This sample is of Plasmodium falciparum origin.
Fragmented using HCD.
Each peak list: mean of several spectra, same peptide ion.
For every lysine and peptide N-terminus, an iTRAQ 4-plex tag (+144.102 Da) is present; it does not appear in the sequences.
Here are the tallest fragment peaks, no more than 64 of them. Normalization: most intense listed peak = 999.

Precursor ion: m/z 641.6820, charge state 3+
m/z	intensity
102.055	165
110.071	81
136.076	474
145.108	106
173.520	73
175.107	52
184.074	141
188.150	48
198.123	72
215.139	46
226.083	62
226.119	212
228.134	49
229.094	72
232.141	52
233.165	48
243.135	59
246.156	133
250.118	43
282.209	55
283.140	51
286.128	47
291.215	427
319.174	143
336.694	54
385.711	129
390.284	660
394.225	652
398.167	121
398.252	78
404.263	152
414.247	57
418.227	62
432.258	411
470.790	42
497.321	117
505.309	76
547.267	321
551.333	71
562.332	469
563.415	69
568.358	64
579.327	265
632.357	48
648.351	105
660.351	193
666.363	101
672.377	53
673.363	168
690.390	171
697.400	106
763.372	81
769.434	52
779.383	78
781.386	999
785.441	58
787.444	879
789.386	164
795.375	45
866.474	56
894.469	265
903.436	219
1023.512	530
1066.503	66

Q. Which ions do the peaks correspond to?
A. 291.215 = y1; 390.284 = y2; 505.309 = y3; 562.332 = y4; 690.390 = y5; 787.444 = y6; 394.225 = y6(2+); 232.141 = b1; 319.174 = b2; 432.258 = b3; 579.327 = b4; 666.363 = b5; 781.386 = b6; 894.469 = b7; 1023.512 = b8; 672.377 = y5-H2O; 673.363 = y5-NH3; 336.694 = y5-H2O(2+); 769.434 = y6-H2O; 385.711 = y6-NH3(2+); 414.247 = b3-H2O; 648.351 = b5-H2O; 763.372 = b6-H2O; 404.263 = a3; 551.333 = a4; 866.474 = a7; 198.123 = int PQ-CO; 215.139 = int LE-CO; 226.119 = int PQ; 243.135 = int LE; 283.140 = int PQG; 398.167 = int PQGD; 102.055 = imm(E); 145.108 = tag ion

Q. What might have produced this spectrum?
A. SSIFSDLEIPQGDVK (0.99)

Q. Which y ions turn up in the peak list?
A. y1, y2, y3, y4, y5 and y6.

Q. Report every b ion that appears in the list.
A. b1, b2, b3, b4, b5, b6, b7 and b8.